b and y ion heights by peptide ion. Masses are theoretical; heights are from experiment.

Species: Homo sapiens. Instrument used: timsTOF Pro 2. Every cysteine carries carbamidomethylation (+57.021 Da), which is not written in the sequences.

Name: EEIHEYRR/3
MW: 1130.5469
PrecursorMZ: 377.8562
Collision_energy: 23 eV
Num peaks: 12
259.092 19 b2
312.167 40 y4(2+)
372.177 15 b3
380.696 100 y5(2+)
437.238 74 y6(2+)
479.225 13 b7(2+)
494.283 28 y3
501.759 16 y7(2+)
509.235 16 b4
623.326 27 y4
638.278 15 b5
760.385 7 y5

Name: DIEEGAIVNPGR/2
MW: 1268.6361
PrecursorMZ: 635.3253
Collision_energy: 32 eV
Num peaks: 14
329.193 91 y3
358.161 61 b3
443.236 39 y4
487.203 23 b4
542.305 33 y5
615.262 100 b6
655.389 84 y6
726.426 12 y7
728.346 39 b7
783.447 99 y8
827.415 25 b8
912.490 46 y9
941.457 28 b9
1041.532 91 y10

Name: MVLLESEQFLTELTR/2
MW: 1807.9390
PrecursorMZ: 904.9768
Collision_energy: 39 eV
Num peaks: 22
231.116 26 b2
276.167 50 y2
344.200 43 b3
389.251 37 y3
457.284 32 b4
518.293 30 y4
586.327 100 b5
619.341 58 y5
673.359 19 b6
732.425 39 y6
802.401 22 b7
879.493 22 y7
930.460 61 b8
1007.552 12 y8
1136.595 22 y9
1190.613 22 b10
1223.627 24 y10
1291.660 4 b11
1352.669 22 y11
1465.753 26 y12
1533.787 19 b13
1578.837 10 y13

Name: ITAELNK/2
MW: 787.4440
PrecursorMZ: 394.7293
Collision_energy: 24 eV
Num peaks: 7
261.156 35 y2
374.240 15 y3
415.219 22 b4
503.282 17 y4
528.303 24 b5
574.320 89 y5
675.367 100 y6

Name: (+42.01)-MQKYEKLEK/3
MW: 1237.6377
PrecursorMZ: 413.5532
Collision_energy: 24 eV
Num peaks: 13
276.155 41 y2
389.239 60 y3
405.224 63 y6(2+)
469.271 54 y7(2+)
517.334 31 y4
533.301 85 y8(2+)
546.773 70 b8(2+)
593.275 46 b4
646.377 32 y5
722.318 28 b5
809.440 100 y6
850.413 29 b6
937.535 56 y7

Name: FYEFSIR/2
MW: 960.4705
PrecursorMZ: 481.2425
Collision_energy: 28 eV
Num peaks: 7
288.203 12 y2
311.139 14 b2
375.235 11 y3
440.182 4 b3
522.303 43 y4
651.346 100 y5
814.409 56 y6

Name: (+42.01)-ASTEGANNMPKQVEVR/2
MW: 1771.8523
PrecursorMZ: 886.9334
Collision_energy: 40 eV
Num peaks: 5
274.187 67 y2
302.135 16 b3
488.199 100 b5
630.357 39 y5
855.505 50 y7

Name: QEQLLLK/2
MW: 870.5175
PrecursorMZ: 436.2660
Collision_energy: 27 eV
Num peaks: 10
258.108 29 b2
260.197 32 y2
373.281 60 y3
386.167 36 b3
486.365 100 y4
499.251 21 b4
612.335 29 b5
614.424 43 y5
725.419 18 b6
743.466 50 y6